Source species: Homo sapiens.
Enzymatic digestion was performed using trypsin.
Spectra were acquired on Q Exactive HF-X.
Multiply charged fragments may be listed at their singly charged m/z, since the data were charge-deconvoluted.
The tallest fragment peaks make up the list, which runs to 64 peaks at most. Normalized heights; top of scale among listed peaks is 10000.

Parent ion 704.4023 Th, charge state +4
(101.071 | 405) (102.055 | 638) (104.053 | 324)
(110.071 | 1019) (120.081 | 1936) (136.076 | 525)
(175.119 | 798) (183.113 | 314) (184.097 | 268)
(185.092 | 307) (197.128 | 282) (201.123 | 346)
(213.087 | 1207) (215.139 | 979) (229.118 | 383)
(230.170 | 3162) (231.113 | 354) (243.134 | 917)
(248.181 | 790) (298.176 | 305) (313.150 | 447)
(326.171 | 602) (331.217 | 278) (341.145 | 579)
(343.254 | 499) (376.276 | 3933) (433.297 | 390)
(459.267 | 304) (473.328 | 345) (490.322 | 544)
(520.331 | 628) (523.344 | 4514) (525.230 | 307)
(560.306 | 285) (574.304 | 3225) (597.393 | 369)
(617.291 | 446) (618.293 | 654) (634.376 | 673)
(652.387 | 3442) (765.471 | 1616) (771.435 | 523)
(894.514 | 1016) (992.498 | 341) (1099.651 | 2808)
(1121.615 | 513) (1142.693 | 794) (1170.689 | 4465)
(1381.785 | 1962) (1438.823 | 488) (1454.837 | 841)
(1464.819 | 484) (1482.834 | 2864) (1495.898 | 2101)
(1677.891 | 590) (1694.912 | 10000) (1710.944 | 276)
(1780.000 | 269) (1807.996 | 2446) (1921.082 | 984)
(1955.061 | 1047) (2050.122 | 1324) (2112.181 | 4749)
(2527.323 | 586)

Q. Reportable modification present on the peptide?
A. Yes, as follows: a TMT 6/10/11-plex tag on the N-terminus, a TMT 6/10/11-plex tag on K6 and a TMT 6/10/11-plex tag on K19.

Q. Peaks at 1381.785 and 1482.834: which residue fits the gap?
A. The match is threonine (T): gap 101.049, residue mass 101.048.

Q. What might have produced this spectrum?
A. [TMT6plex]-TQDPAK[TMT6plex]APNTPDILEIEFK[TMT6plex] [99%]

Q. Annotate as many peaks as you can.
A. 1694.912 [b12], 523.344 [y2], 1170.689 [b7], 376.276 [y1], 652.387 [y3], 574.304 [b3], 230.170 [tag ion], 1482.834 [b10], 1099.651 [b6], 1807.996 [b13], 1381.785 [b9], 120.081 [immonium F], 765.471 [y4], 2050.122 [b15], 213.087 [int. DP], 894.514 [y5], 1921.082 [b14], 215.139 [int. LE-CO], 243.134 [int. LE], 1454.837 [a10], 1142.693 [a7], 634.376 [b8++], 102.055 [immonium E], 326.171 [int. PDI], 1677.891 [b12-NH3], 341.145 [int. QDP], 1464.819 [b10-H2O], 313.150 [int. PNT], 101.071 [immonium Q], 229.118 [int. DI], 597.393 [int. PAK[TMT6plex]A], 201.123 [int. DI-CO], 525.230 [int. PNTPD], 185.092 [int. DP-CO], 331.217 [b1], 1780.000 [a13]

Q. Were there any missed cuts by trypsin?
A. Missed sites: 1, after K6.